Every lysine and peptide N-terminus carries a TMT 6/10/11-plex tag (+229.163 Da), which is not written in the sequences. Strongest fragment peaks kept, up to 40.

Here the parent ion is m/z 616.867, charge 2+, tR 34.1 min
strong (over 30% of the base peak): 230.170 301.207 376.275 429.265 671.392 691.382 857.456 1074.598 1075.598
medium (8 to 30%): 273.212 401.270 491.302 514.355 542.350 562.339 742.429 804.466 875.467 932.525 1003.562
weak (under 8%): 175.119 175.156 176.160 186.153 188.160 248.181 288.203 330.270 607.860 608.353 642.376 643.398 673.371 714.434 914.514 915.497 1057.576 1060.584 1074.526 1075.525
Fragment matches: y1 +K = 376.275 | y2 +D = 491.302 | y3 +A = 562.339 | y4 +E = 691.382 | y5 +I = 804.466 | y6 +Q = 932.525 | b1 +A = 301.207 | b2 +Q = 429.265 | b3 +I = 542.350 | b4 +E = 671.392 | b5 +A = 742.429 | b6 +D = 857.456 | y4-H2O = 673.371 | y6-H2O = 914.514 | y6-NH3 = 915.497 | a1 = 273.212 | a2 = 401.270 | a3 = 514.355 | a4 = 643.398 | a5 = 714.434 | precursor-H2O++ = 607.860 | precursor-NH3++ = 608.353 | tag ion = 230.170
Peptide matches:
  AQIEADK (confidence 99%)
Calculated mass: 1231.7178 Da; Cleavages seen: 6 of 6; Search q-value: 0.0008; Observed mass: 1231.719 Da

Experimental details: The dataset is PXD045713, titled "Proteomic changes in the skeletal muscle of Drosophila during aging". Taxonomy: Drosophila melanogaster. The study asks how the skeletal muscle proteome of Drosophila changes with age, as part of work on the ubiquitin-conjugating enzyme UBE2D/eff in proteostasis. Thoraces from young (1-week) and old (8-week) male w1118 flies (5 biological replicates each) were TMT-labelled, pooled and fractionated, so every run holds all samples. Conditions of this sample: run type: fraction series; strain: w1118; material: thorax (skeletal muscle), male; mixed conditions: age 1 week and 8 weeks; fraction: 7. The enzyme used for digestion was trypsin. Acquisition: HCD on Orbitrap Fusion.